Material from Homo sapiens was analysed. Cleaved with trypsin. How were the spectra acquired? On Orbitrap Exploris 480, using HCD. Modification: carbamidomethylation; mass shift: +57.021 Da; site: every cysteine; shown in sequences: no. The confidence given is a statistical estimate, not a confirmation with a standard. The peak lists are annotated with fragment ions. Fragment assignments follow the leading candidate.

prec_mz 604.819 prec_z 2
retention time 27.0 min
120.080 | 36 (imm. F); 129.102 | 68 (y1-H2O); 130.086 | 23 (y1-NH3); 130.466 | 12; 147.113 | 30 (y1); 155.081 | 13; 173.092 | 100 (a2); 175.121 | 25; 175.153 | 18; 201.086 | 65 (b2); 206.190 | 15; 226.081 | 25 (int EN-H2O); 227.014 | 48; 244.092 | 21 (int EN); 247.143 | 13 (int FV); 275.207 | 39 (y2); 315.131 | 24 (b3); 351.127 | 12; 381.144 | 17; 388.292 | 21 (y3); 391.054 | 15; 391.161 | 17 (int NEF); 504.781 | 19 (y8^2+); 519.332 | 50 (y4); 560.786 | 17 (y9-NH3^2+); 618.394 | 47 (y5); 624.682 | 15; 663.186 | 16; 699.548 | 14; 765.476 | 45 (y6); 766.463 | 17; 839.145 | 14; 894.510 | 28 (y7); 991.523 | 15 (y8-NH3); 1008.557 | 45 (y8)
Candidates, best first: {"AENEFVMLKK": "99%"}
Modified residues: none
Chemical formula: C54H89N13O16S
Calculated mass: 1207.6271 Da
Matched intensity: 75%
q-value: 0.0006
Protein match: Keratin, type II cytoskeletal 5 (KRT5, P13647)
Position in protein: 268-277
Species: Homo sapiens
Peptide ends: one end was not made by the enzyme